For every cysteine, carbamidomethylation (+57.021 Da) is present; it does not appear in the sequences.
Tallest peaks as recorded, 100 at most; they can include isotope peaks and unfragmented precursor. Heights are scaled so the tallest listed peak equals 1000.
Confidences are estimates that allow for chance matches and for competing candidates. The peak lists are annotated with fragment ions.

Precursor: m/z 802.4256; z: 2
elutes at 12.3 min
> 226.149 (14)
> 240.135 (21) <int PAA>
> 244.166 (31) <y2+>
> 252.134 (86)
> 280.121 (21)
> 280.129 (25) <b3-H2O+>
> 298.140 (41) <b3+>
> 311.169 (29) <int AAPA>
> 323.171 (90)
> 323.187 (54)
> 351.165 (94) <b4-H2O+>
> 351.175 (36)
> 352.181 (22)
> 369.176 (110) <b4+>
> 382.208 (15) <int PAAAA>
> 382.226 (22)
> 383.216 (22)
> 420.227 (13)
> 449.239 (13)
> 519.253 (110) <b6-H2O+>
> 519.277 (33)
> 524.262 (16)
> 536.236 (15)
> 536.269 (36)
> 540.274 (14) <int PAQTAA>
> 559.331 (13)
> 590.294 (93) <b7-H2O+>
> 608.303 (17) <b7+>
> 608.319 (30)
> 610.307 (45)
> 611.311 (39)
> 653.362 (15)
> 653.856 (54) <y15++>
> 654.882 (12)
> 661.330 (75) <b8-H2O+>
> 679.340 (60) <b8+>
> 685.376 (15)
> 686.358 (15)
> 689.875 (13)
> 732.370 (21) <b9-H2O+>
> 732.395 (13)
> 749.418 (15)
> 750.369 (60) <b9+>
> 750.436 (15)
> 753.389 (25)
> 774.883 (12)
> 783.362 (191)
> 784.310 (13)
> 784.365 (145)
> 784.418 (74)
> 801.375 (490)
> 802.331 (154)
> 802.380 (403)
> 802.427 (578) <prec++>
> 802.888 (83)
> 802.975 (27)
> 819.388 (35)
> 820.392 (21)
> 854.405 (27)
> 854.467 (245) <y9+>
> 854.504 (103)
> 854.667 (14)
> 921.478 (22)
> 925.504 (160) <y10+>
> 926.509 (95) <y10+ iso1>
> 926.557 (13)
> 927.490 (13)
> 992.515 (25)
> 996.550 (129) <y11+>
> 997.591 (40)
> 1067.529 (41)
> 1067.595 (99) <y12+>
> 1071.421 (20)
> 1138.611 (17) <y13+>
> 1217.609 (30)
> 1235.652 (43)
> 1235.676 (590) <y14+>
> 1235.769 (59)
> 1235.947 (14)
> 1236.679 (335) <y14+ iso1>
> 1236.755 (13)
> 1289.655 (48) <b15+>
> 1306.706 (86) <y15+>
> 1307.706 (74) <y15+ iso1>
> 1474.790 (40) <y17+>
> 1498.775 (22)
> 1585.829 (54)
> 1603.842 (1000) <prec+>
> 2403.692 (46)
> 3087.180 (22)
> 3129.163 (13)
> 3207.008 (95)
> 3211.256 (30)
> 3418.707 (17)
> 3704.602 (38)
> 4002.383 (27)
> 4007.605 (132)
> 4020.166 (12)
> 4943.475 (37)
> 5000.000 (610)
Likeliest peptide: EPAAPAAAAPAQTAAAPK
Confidence: 99%
Theoretical neutral mass: 1602.8366 Da
Precursor mass error: +0.0 ppm
Precursor neutral mass: 1602.837 Da

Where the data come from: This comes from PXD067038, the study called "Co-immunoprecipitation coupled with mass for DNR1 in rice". The origin of the sample is Oryza sativa. Recorded for this sample: strain: Zhonghua 11; genotype: pAct::DNR1-Flag transgenic; treatment: anti-Flag co-immunoprecipitation of DNR1-Flag; extract: anti-Flag immunoprecipitate, gel band. The protease here was trypsin. Mass spectrometer: autoflex. Fragmentation method: CID.